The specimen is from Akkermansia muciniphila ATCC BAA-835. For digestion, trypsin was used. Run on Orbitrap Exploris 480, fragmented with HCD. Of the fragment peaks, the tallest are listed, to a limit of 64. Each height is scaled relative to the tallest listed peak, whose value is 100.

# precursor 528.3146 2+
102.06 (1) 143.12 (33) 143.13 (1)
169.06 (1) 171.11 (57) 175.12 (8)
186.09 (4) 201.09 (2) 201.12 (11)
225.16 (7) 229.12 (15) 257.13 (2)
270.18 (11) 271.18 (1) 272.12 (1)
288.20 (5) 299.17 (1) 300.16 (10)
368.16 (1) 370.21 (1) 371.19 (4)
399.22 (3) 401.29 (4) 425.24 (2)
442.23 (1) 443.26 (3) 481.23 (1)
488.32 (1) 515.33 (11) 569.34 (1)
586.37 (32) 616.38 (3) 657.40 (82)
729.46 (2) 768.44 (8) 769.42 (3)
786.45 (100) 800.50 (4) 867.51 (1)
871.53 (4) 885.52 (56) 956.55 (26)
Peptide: VAVEAANILR
Chance of being right: 99%
Mods: none
Molecular formula: C46H82N14O14
Error: +1.1 ppm
Intensity explained: 92%
Bonds covered: 9 of 9
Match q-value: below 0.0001
Protein: Large ribosomal subunit protein uL13 (rplM, B2URH4)
Residues: 28-37
Organism: Akkermansia muciniphila
Order taken from the database: none
Annotation:
102.06 (1)[imm. E] 143.12 (33)[a2] 143.13 (1)[unknown]
169.06 (1)[unknown] 171.11 (57)[b2] 175.12 (8)[y1]
186.09 (4)[AN internal] 201.09 (2)[EA internal] 201.12 (11)[VE-CO internal]
225.16 (7)[unknown] 229.12 (15)[VE internal] 257.13 (2)[AAN internal]
270.18 (11)[b3] 271.18 (1)[y2-NH3] 272.12 (1)[EAA internal]
288.20 (5)[y2] 299.17 (1)[ANI internal] 300.16 (10)[AVE internal]
368.16 (1)[unknown] 370.21 (1)[AANI internal] 371.19 (4)[unknown]
399.22 (3)[b4] 401.29 (4)[y3] 425.24 (2)[unknown]
442.23 (1)[unknown] 443.26 (3)[y8++] 481.23 (1)[unknown]
488.32 (1)[unknown] 515.33 (11)[y4] 569.34 (1)[y5-NH3]
586.37 (32)[y5] 616.38 (3)[unknown] 657.40 (82)[y6]
729.46 (2)[unknown] 768.44 (8)[unknown] 769.42 (3)[y7-NH3]
786.45 (100)[y7] 800.50 (4)[unknown] 867.51 (1)[y8-H2O]
871.53 (4)[unknown] 885.52 (56)[y8] 956.55 (26)[y9]